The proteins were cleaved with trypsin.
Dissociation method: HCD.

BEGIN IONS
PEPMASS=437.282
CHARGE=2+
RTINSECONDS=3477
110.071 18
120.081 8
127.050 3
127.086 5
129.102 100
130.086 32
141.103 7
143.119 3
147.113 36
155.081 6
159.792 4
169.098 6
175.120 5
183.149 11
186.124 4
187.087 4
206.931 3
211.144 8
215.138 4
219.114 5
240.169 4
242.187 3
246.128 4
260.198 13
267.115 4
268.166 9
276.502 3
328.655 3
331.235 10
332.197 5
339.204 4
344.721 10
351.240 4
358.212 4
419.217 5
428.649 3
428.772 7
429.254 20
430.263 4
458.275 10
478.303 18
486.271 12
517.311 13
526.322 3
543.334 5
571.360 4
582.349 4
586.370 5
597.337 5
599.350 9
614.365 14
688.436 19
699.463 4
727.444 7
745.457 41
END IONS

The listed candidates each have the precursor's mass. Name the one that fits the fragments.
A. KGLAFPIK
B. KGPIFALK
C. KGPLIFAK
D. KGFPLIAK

Best fit: B

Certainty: 99%
Matched peaks: 120.081 [immonium F], 127.086 [int(GP-CO)], 129.102 [y1-H2O], 130.086 [y1-NH3], 147.113 [y1], 155.081 [int(GP)], 169.098 [b2-NH3], 183.149 [int(PI-CO)], 186.124 [b2], 211.144 [int(PI)], 219.114 [int(FA)], 242.187 [y2-H2O], 260.198 [y2], 268.166 [int(GPI)], 331.235 [y3], 332.197 [int(IFA)], 344.721 [y6^2], 358.212 [int(PIF)], 428.772 [prec-NH3^2], 478.303 [y4], 543.334 [b5], 586.370 [a6], 597.337 [b6-NH3], 614.365 [b6], 688.436 [y6], 727.444 [b7], 745.457 [y7]